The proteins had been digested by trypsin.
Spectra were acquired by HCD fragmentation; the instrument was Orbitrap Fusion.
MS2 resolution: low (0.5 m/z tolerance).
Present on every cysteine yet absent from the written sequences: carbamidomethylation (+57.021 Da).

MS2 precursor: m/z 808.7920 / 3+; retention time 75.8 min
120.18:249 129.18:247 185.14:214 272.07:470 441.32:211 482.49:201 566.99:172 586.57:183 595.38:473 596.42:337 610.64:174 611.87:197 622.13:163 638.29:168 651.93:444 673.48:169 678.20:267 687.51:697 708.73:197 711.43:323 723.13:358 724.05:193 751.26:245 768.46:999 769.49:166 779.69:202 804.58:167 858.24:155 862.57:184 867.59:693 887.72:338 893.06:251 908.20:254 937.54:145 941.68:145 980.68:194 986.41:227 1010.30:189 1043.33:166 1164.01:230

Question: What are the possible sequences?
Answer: ALQQPLKPSPELAAIVGDNPLPR
Confidence: 0.99

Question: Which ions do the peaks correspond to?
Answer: 185.14 b2 | 272.07 y2 | 441.32 b4 | 482.49 y4 or b9++ | 595.38 b11++ | 651.93 b12++ | 687.51 b13++ | 711.43 y6 | 723.13 b14++ | 768.46 y7 | 769.49 y7 M+1 | 779.69 b15++ or b7 | 867.59 y8 | 887.72 y17++ | 980.68 y9

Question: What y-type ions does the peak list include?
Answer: y2, y6, y7, y8, y9 and y17.

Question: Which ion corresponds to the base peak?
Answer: At m/z 768.46 the ion is y7, which denotes the last 7 residues (GDNPLPR), charge 1+.